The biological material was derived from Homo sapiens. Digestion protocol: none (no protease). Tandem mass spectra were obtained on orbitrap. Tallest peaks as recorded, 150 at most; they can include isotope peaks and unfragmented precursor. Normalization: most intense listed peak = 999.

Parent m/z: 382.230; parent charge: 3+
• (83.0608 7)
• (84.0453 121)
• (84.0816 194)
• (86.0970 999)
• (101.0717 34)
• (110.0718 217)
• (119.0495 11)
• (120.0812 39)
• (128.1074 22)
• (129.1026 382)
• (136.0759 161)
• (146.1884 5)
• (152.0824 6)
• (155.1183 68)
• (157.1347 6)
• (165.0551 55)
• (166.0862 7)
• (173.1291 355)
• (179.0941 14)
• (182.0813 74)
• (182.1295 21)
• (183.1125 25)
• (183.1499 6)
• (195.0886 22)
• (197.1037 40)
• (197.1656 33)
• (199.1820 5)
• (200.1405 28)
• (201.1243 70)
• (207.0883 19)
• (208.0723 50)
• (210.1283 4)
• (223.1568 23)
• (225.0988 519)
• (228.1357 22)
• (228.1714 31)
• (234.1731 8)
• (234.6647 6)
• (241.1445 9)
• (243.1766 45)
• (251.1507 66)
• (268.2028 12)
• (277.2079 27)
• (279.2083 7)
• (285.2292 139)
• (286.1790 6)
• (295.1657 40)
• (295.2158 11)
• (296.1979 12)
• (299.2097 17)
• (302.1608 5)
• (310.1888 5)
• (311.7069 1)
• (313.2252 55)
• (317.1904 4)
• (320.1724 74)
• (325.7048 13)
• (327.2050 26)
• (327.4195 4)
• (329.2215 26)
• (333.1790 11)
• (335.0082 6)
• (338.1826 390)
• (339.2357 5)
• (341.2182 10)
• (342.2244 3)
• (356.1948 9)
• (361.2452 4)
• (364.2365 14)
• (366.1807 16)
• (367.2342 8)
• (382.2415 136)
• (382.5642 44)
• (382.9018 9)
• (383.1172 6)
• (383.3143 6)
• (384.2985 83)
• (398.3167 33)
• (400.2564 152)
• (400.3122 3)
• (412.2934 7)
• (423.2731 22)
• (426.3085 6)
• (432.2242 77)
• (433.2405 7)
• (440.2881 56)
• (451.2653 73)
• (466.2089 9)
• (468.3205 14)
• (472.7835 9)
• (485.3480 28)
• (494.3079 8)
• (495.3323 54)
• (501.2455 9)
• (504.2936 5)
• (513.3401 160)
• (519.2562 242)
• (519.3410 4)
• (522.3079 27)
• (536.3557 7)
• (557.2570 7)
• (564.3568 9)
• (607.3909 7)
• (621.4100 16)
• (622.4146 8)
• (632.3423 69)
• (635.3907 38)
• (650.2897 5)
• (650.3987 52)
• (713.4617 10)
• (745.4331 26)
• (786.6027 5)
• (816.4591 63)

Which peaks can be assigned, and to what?
K-NH3 immonium at 84.0816 | L/I immonium at 86.0970 | H immonium at 110.0718 | Y immonium at 136.0759 | a2 at 173.1291 | y1 at 182.0813 | b2-H2O at 183.1125 | internal SH-CO at 197.1037 | internal KA at 200.1405 | b2 at 201.1243 | internal SH-H2O at 207.0883 | internal HL-CO at 223.1568 | internal SH at 225.0988 | internal VK at 228.1714 | internal HL at 251.1507 | y2 at 295.1657 | internal VKA at 299.2097 | internal KAL at 313.2252 | internal ISH-H2O at 320.1724 | b3 at 329.2215 | internal ISH at 338.1826 | b4 at 400.2564 | internal VKAL at 412.2934 | internal KALI at 426.3085 | y3 at 432.2242 | internal LISH at 451.2653 | y8^2 at 472.7835 | a5 at 485.3480 | b5-H2O at 495.3323 | y4-H2O at 501.2455 | b5 at 513.3401 | y4 at 519.2562 | y5 at 632.3423 | b7 at 713.4617 | y6 at 745.4331 | y7 at 816.4591

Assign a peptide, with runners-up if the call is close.
TVKALISHLY
Certainty: firm, 99%

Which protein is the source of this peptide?
Arf-GAP with Rho-GAP domain, ANK repeat and PH domain-containing protein 1 (ARAP1, Q96P48), residues 1081 to 1090.

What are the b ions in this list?
b2, b3, b4, b5 and b7.

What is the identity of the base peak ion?
The peak at m/z 86.0970 is the ion L/I immonium, which here means the immonium ion of leucine or isoleucine.

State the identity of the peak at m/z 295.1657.
The ion at m/z 295.1657 is y2, corresponding to the last 2 residues (LY), charge 1+.